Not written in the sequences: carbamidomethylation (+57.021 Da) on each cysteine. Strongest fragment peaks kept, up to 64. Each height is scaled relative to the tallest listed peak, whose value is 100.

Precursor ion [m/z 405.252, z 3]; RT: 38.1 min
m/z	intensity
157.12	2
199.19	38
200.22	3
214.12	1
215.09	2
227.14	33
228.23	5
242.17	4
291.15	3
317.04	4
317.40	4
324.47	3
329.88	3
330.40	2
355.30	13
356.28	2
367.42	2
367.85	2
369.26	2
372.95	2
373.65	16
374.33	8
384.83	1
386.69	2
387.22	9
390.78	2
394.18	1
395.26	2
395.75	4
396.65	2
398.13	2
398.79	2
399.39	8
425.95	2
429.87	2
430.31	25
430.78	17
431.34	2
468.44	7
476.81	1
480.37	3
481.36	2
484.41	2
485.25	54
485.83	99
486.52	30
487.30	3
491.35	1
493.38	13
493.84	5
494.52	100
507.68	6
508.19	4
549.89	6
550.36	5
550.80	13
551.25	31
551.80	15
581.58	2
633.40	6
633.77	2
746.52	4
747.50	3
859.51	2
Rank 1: ILQLLH(ox)PHVK (low); ILQLLHPH(ox)VK (very low)
Neutral mass: 1212.734 Da
Peak assignments (top candidate):
m/z 199.19: a2
m/z 227.14: b2
m/z 317.40: y5^2
m/z 355.30: b3
m/z 356.28: b3 M+1
m/z 373.65: y6^2
m/z 430.31: y7^2
m/z 468.44: b4
m/z 480.37: y4
m/z 485.25: b8^2
m/z 494.52: y8^2
m/z 551.25: y9^2
m/z 581.58: b5
m/z 633.40: y5
m/z 746.52: y6
m/z 859.51: y7

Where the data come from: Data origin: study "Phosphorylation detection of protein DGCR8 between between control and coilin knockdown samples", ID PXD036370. Taxon: Homo sapiens. Experimental condition: material: DGCR8 protein gel band; genotype: coilin knockdown; extract: in-gel tryptic digest. Proteolysis: trypsin. Which instrument and fragmentation? Orbitrap Fusion and CID. Low-resolution MS/MS; allow 0.5 m/z on fragment masses.